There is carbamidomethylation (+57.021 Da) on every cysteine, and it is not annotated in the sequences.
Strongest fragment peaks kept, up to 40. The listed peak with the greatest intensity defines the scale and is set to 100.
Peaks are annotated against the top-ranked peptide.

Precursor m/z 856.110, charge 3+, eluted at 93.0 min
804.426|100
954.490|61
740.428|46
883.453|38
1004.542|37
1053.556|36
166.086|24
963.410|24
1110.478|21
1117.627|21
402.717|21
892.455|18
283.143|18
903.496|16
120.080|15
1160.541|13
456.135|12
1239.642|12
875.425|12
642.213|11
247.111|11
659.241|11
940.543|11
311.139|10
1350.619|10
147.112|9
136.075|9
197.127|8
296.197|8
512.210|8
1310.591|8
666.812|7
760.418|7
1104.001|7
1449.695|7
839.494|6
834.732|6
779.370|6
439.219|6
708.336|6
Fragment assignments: 147.112 = y1+ | 804.426 = y8+ | 402.717 = y8++ | 903.496 = y9+ | 1004.542 = y10+ | 1117.627 = y11+ | 311.139 = b2+ | 512.210 = b4+ | 708.336 = b6+ | 779.370 = b7+ | 892.455 = b8+ | 1350.619 = b14+ | 1449.695 = b15+ | 740.428 = y8-CH4SO+ | 839.494 = y9-CH4SO+ | 940.543 = y10-CH4SO+ | 875.425 = b8-NH3+ | 283.143 = a2+ | 197.127 = int. PV | 120.080 = immonium F | 136.075 = immonium Y
Top hit: FYNSPVALGSGAS(fo)AVLTVPM(ox)TALGAK
Certainty: outside chance
Competing matches: FYNSPVALGS(fo)GASAVLTVPM(ox)TALGAK (outside chance)

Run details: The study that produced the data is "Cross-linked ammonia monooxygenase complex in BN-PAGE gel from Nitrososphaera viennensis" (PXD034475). Material from Nitrososphaera viennensis EN76 was analysed. Conditions of this sample: strain: EN76; material: membrane protein complex (ammonia monooxygenase band); treatment: DSSO cross-linking; medium: freshwater medium with ammonium chloride and pyruvate, continuous culture; extract: DDM membrane extract, BN-PAGE band 7. For digestion, trypsin was used. Spectra were acquired by HCD fragmentation; the instrument was Q Exactive HF.